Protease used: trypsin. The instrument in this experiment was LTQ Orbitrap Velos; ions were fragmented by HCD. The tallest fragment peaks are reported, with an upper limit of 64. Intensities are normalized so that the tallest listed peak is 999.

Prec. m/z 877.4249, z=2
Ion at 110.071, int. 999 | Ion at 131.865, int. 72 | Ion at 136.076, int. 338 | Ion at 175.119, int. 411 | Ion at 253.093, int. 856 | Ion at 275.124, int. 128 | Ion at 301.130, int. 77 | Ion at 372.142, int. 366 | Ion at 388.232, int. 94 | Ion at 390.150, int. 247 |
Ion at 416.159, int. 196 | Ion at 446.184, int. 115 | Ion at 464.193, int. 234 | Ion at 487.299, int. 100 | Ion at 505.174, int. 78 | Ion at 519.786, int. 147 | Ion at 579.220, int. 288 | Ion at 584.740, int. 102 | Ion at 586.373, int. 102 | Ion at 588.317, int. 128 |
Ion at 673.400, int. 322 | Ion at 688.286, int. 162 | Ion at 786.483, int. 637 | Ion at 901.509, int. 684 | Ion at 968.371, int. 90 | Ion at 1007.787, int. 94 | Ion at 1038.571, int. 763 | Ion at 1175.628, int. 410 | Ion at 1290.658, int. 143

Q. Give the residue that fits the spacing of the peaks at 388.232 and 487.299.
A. gap=99.067; residue=valine (V); residue mass=99.068

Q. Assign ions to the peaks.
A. y1 +R 175.119 | y3 +NV 388.232 | y4 +V 487.299 | y5 +V 586.373 | y6 +S 673.400 | y7 +I 786.483 | y8 +D 901.509 | y9 +H 1038.571 | y9(2+) 519.786 | y10 +H 1175.628 | y10(2+) 588.317 | y11 +D 1290.658 | b3 +YYH 464.193 | b4 +D 579.220 | b7 +HHD 968.371 | b9(2+) +IS 584.740 | b3-18 446.184 | internal-HD 253.093 | internal-HH 275.124 | internal-YH 301.130 | internal-HDH 390.150 | internal-YHD 416.159 | Imm-H 110.071 | Imm-Y 136.076

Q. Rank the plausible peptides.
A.
1) YYHDHHDISVVNVR: 0.99

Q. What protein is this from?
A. NAD-dependent glucose-6-phosphate dehydrogenase (azf, D4GS48), residues 165 to 178.